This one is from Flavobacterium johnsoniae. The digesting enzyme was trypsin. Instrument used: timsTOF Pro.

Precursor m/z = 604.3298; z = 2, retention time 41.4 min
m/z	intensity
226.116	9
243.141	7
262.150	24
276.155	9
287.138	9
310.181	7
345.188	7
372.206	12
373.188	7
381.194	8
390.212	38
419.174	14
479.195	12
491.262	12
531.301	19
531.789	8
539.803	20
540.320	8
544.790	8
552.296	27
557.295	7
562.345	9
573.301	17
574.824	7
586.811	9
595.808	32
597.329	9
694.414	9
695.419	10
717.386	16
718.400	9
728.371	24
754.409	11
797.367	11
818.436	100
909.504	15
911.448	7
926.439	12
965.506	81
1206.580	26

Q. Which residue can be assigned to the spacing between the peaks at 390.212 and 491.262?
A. The observed gap, 101.050, agrees with the residue mass of threonine (T), 101.048.

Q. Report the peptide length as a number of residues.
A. 10 residues in total.

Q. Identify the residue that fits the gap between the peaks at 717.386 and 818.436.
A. Taking the difference yields 101.050, in agreement with threonine (T), residue mass 101.048.

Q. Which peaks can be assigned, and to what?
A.
  262.150 y2
  717.386 y6
  818.436 y7
  965.506 y8
  243.141 b2
  390.212 b3
  491.262 b4
  718.400 b6
  226.116 b2-NH3
  372.206 b3-H2O
  373.188 b3-NH3
  595.808 precursor-NH3++

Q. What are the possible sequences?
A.
  NKFTLNLDSR (probable, 90%)

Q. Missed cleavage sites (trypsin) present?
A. 1 missed, following K2.

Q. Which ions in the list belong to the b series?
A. b2, b3, b4 and b6.